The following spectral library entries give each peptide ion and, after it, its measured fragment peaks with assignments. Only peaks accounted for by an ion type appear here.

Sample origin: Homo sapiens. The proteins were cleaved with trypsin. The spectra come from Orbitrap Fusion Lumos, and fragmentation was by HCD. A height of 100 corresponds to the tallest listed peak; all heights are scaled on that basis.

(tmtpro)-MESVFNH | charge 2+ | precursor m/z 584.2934
(110.071, 79.1%) imm H;
(120.081, 35.1%) imm F;
(156.077, 100.0%) y1;
(252.109, 16.3%) y2-H2O;
(253.093, 19.9%) y2-NH3;
(270.120, 30.7%) y2;
(305.214, 14.4%) cleaved tag;
(400.162, 8.9%) y3-NH3;
(417.188, 7.1%) y3;
(436.255, 16.8%) b1;
(565.297, 15.5%) b2;
(634.318, 8.9%) b3-H2O;
(652.329, 40.2%) b3;
(723.403, 12.6%) a4;
(733.385, 7.4%) b4-H2O;
(751.398, 37.1%) b4;
(898.466, 12.2%) b5
Reliability: firm

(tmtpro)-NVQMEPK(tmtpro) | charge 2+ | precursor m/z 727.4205
(305.214, 10.3%) cleaved tag;
(391.263, 3.3%) a1;
(419.257, 27.7%) b1;
(451.320, 12.1%) y1;
(490.331, 8.8%) a2;
(518.326, 23.3%) b2;
(548.373, 100.0%) y2;
(618.389, 3.5%) a3;
(646.385, 31.2%) b3;
(659.405, 9.6%) y3-H2O;
(677.415, 12.7%) y3;
(718.409, 6.3%) precursor-H2O²⁺;
(718.909, 11.0%) precursor-NH3²⁺;
(749.430, 4.6%) a4;
(777.425, 25.4%) b4;
(808.456, 18.4%) y4;
(878.472, 12.0%) a5;
(889.441, 3.4%) b5-NH3;
(906.468, 69.2%) b5;
(918.504, 3.0%) y5-H2O;
(919.490, 5.7%) y5-NH3;
(936.515, 12.3%) y5;
(1003.520, 4.0%) b6;
(1035.584, 10.1%) y6
Reliability: firm